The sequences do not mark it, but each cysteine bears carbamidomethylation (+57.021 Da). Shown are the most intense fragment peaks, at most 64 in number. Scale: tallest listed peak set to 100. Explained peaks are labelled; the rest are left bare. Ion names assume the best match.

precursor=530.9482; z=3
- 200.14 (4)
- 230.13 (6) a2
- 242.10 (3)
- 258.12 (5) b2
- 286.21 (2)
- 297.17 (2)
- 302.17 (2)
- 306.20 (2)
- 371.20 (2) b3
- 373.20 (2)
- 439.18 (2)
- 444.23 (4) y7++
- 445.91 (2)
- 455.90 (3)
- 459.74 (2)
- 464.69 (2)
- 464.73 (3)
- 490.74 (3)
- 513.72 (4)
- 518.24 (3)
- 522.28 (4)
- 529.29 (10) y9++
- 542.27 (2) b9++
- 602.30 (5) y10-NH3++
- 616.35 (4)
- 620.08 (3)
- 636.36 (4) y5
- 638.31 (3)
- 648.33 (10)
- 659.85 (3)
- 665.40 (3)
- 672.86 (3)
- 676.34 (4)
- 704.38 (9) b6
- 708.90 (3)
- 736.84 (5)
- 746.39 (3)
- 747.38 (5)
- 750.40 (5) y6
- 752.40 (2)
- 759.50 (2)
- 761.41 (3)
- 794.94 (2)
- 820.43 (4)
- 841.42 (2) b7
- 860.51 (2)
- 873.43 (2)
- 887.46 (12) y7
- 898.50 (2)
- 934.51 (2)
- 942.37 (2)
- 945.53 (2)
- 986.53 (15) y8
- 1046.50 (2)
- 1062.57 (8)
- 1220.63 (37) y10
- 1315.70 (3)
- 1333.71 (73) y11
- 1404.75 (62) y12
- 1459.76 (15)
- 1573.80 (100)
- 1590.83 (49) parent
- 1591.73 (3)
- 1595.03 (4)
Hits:
- WALYAVHNQPHVR, probability 99%
Modifications: none | Molecular formula: C74H107N23O17 | Calculated monoisotopic mass: 1589.8215 Da | Mass error: +0.8 ppm | Cleavages seen: 9 of 12 | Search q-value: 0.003 | Source protein: Sulfite oxidase, mitochondrial (Suox, Q8R086) | Location: 138-150 | Protein's organism: Mus musculus | Observed mass: 1589.823 Da | Specificity: one end was not made by the enzyme

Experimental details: The sample was prepared from Mus musculus. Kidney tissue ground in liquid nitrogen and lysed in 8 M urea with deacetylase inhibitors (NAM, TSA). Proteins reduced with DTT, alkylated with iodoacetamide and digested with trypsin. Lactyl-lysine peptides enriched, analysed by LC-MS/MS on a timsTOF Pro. Proteins were cut into peptides with trypsin. Run on timsTOF Pro. Multiply charged fragments may be listed at their singly charged m/z, since the data were charge-deconvoluted.